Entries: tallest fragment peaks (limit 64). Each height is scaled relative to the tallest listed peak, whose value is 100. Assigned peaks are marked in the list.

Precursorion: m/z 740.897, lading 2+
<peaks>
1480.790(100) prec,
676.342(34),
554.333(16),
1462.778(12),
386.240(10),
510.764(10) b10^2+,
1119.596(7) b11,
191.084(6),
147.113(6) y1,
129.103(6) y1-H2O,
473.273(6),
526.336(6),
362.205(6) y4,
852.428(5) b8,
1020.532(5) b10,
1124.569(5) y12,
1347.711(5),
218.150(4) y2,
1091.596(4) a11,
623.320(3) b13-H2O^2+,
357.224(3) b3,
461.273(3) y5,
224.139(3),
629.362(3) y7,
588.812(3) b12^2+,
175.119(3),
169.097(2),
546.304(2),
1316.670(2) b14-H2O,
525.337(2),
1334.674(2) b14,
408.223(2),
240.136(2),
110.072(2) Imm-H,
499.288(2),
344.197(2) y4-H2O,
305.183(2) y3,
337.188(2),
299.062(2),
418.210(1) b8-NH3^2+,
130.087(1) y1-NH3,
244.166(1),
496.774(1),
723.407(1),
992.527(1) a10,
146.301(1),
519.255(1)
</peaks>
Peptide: ISRPHSSSPAVGSAK, near certain
Modifications: none
Calculated monoisotopic mass: 1479.7794 Da
Explained intensity: 61%
Backbone bonds with an ion: 7 of 14
From protein: Multifunctional 2-oxoglutarate metabolism enzyme (kgd, A0ABY3YYC2)
Position in protein: 1251-1265
Neutral mass: 1479.779 Da

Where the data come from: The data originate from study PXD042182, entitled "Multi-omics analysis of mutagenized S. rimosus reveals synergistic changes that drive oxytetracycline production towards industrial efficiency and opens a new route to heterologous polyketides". Organism(s): Streptomyces rimosus subsp. rimosus. Sample details: material: cells. The proteins were cleaved with trypsin. Instrument | Q Exactive HF. Where isotope peaks gave a fragment's charge, it was converted to its singly charged m/z.